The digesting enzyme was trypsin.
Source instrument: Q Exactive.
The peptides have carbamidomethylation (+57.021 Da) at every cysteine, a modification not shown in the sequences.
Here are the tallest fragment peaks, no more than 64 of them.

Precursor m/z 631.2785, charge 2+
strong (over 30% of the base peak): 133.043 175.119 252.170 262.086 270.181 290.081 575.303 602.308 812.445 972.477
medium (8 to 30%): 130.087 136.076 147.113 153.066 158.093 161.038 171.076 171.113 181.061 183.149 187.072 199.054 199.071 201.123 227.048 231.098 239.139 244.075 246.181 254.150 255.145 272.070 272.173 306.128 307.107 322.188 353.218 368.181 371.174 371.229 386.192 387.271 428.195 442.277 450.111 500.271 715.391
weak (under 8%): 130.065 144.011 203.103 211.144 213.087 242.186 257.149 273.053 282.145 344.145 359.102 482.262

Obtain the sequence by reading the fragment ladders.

A precursor at m/z 631.2785 with charge 2+ means a neutral mass of 1260.542 Da.

y series, reading in from the C-terminus, initial value water plus a proton (19.018):
y1 175.119: +156.101 = R
y2 272.173: +97.054 = P
y4 442.277: +170.104 = a gap that may be A + V, or G + L/I (this step gives no order)
y5 602.308: +160.031 = C(+57.02)
y6 715.391: +113.083 = L/I
y7 812.445: +97.054 = P
y8 972.477: +160.032 = C(+57.02)
The last y ion falls 289.07 short of MH+, which corresponds to a gap that may be C(+57.02) + E (this step gives no order)

From a start of one proton (1.007), the b ions read from the N-terminal end:
b2 290.081: +289.074 = a gap that may be C(+57.02) + E (this step gives no order)
b3 450.111: +160.030 = C(+57.02)

That gives [289.074 Da]CPLC[170.104 Da]PR; these steps do not settle the rest. Each L may be isoleucine.

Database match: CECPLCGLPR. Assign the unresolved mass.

289.074: C(cam)E, 289.073 by calculation
170.104: GL, 170.106 by calculation
Its calculated mass is 1260.541 Da, and the precursor gives 1260.542.

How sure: 99%
Peak labels: 812.445 -> y7, 133.043 -> a1, 262.086 -> a2, 175.119 -> y1, 290.081 -> b2, 972.477 -> y8, 602.308 -> y5, 272.173 -> y2, 171.113 -> internal GL, 450.111 -> b3, 442.277 -> y4, 183.149 -> internal PL-CO, 255.145 -> y2-NH3, 715.391 -> y6, 371.174 -> internal CPL, 158.093 -> y1-NH3, 272.070 -> b2-H2O, 428.195 -> internal PLCG, 211.144 -> internal PL